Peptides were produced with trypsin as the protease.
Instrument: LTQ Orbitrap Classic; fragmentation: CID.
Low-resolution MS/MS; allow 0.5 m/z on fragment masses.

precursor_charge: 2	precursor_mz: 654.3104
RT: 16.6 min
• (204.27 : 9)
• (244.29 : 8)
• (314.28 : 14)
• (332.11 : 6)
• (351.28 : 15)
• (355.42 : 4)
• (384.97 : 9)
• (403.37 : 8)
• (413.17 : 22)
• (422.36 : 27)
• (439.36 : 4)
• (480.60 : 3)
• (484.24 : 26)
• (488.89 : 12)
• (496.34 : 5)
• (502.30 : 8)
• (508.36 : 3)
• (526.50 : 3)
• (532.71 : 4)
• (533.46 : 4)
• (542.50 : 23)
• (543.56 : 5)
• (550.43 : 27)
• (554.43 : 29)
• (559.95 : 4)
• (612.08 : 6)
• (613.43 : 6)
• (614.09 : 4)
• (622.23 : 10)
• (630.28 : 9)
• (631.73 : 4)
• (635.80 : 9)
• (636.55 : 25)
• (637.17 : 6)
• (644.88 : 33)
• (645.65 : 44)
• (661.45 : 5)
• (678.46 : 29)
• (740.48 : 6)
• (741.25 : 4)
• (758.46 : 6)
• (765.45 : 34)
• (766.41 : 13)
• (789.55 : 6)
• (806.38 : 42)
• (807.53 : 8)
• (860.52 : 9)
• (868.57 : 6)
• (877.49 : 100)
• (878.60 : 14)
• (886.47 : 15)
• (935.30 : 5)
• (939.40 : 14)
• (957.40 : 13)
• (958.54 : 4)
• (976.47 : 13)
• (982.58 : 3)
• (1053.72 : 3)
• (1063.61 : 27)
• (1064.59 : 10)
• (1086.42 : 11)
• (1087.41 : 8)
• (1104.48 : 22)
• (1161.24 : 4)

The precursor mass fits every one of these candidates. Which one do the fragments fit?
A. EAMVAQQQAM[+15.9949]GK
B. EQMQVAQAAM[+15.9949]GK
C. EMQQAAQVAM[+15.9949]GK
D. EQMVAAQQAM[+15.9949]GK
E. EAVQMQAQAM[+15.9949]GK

A, which is EAMVAQQQAM[+15.9949]GK.

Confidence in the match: probable
Fragment annotation:
204.27,y2
314.28,b3-H2O
332.11,b3
351.28,y3
403.37,a4
413.17,b4-H2O
422.36,y4
439.36,y8(2+)
484.24,b5-H2O
488.89,y9(2+)
502.30,b5
550.43,y5
554.43,y10(2+)
613.43,b6-NH3
630.28,b6
645.65,p-H2O(2+)
661.45,y6-NH3
678.46,y6
740.48,b7-H2O
758.46,b7
789.55,y7-NH3
806.38,y7
807.53,y7 M+1
860.52,y8-NH3
868.57,b8-H2O
877.49,y8
878.60,y8 M+1
886.47,b8
939.40,b9-H2O
957.40,b9
976.47,y9
1086.42,b10-H2O
1104.48,b10